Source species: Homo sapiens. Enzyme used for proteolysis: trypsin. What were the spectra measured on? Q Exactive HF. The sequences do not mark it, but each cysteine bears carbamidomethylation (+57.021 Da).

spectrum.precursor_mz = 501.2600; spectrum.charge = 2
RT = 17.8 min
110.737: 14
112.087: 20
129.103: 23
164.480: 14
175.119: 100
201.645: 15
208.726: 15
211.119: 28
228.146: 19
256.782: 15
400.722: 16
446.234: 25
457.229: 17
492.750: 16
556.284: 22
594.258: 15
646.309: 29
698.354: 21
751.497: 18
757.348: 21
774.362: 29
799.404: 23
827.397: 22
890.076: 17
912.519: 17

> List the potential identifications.
ARQAEAAER
How sure: high

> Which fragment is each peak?
immonium R-NH3: 112.09
y1: 175.12
b2-NH3: 211.12
b2: 228.15
y4: 446.23
y8-NH3++: 457.23
precursor-NH3++: 492.75
b5: 556.28
y6: 646.31
b7: 698.35
y7-NH3: 757.35
y7: 774.36
a8: 799.40
b8: 827.40

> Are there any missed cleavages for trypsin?
n = 1; after R2.